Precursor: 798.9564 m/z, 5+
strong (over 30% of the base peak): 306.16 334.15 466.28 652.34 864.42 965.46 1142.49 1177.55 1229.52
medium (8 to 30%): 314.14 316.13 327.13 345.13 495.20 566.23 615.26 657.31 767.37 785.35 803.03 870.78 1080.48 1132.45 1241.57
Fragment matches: 466.28 (y3), 652.34 (y5), 767.37 (y6), 864.42 (y7), 965.46 (y8), 1080.48 (y9), 1177.55 (y10), 334.15 (b2), 1142.49 (b9), 1241.57 (b10), 306.16 (a2), 314.14 (internal-PDT), 316.13 (internal-PSM), 495.20 (internal-PHME)
Leading candidate: FWAPHMEWGVENTPSMEQYQEHVPDTPDADYRK, 0.90
Modified residues: none; Chemical formula: C178H248N46O56S2; Theoretical neutral mass: 3989.7414 Da; Intensity explained: 75%; Bond coverage: 10 of 32; Observed mass: 3989.746 Da; Order not shown by the fragments: F1-W2, A3-G9, E11-V23, A29-D30, Y31-K33

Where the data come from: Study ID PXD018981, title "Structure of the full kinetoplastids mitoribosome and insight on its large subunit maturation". Organisms in this study: Leishmania tarentolae and Trypanosoma cruzi cruzi. Proteins precipitated in cold ammonium acetate/methanol, digested with trypsin, analysed by nanoLC-MS/MS on a Q Exactive Plus with EASY-nanoLC 1000, label-free. The digesting enzyme was trypsin.